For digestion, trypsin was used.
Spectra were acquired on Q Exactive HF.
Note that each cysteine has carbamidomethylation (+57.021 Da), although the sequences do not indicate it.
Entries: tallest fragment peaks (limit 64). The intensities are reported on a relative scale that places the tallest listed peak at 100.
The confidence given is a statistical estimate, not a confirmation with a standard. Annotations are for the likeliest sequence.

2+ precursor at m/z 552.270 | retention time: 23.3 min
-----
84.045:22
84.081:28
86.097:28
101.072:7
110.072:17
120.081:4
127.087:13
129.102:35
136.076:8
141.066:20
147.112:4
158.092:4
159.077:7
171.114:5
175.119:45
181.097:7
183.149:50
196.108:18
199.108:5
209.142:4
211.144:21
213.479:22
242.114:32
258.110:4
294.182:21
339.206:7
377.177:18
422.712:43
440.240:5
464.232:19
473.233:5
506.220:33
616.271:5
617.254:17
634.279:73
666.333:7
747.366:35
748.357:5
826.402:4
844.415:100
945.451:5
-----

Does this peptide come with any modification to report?
No, there is none to report.

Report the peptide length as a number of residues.
It contains 10 residues.

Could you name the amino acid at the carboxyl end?
That is arginine (R).

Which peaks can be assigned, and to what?
175.12: y1
377.18: y3
506.22: y4
634.28: y5
747.37: y6
844.42: y7
422.71: y7++
945.45: y8
473.23: y8++
159.08: b2
158.09: y1-NH3
616.27: y5-H2O
617.25: y5-NH3
826.40: y7-H2O
464.23: y8-H2O++
141.07: b2-H2O
242.11: b3-H2O
171.11: int TP-CO
181.10: int TP-H2O
183.15: int PL-CO
199.11: int TP
211.14: int PL
258.11: int QE
84.05: E-H2O immonium
86.10: L/I immonium
101.07: Q immonium

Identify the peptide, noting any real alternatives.
GTTPLQESDR [0.99]

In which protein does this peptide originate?
Ig-like domain-containing protein (DPMN_000996, A0A9D4RSI9), residues 45 to 54.

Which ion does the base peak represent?
It is y7 at m/z 844.415: the last 7 residues (PLQESDR), charge 1+.

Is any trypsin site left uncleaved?
It has none.